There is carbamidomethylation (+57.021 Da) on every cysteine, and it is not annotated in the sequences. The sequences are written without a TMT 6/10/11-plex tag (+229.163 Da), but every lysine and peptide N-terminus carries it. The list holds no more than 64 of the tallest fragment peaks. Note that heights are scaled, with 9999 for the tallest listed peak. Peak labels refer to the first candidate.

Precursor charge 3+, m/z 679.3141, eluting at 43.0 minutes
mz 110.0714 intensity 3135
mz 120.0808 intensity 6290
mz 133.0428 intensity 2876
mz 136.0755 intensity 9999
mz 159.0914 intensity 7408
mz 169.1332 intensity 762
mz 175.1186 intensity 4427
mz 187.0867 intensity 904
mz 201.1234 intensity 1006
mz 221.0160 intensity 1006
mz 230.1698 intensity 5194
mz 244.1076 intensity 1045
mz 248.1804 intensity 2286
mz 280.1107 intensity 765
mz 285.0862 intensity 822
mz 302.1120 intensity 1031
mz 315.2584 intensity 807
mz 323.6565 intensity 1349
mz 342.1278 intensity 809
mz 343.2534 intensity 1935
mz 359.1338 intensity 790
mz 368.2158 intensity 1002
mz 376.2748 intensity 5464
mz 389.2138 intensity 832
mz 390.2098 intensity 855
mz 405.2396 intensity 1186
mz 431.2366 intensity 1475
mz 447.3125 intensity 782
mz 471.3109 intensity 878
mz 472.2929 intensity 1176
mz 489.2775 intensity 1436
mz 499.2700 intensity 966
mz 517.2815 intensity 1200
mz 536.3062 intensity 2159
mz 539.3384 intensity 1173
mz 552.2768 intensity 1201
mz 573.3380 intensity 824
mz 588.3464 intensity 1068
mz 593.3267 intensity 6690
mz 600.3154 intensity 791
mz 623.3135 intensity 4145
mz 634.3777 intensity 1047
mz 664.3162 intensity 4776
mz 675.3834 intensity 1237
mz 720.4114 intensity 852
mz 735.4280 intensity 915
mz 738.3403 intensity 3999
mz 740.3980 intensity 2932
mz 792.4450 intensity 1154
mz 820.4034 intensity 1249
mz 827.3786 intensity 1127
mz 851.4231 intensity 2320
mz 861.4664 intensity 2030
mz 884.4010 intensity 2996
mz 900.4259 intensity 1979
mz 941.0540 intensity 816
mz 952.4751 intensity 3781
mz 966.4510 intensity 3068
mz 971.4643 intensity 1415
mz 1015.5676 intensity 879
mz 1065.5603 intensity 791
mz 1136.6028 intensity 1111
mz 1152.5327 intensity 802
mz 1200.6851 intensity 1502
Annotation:
175.1186  y1+
389.2138  y3+
552.2768  y4+
623.3135  y5+
738.3403  y6+
851.4231  y7+
966.4510  y8+
1152.5327  y9+
517.2815  b3+
664.3162  b4+
827.3786  b5+
884.4010  b6+
499.2700  b3-H2O+
600.3154  b4-CH4SO+
820.4034  b6-CH4SO+
359.1338  int. GWD
136.0755  immonium Y
159.0914  immonium W
230.1698  tag ion
Peptide call: GETM[Oxidation]YGWDIDAYVDR
Probability correct: 99%
Next best: none
Theoretical neutral mass: 2034.9196 Da
Error: +0.4 ppm
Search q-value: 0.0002
Neutral mass: 2034.920 Da
Further peaks fit a co-eluting peptide: LQYTGCIACFGCK, charge 3, m/z 679.34; its peaks: y1+ 376.2748, b2+ 471.3109, y2+ 536.3062, y3+ 593.3267, b3+ 634.3777, y4+ 740.3980, b5+ 792.4450, y5+ 900.4259, b6+ 952.4751, y6+ 971.4643, b7+ 1065.5603, b8+ 1136.6028

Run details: The sample is from Oceanidesulfovibrio marinus. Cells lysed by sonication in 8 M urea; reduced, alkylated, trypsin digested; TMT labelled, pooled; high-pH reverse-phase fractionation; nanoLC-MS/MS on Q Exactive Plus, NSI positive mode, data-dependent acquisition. The sample: run type: fraction series; strain: CS1; material: cells. Digestion: trypsin. How were the spectra acquired? On Q Exactive Plus, using HCD.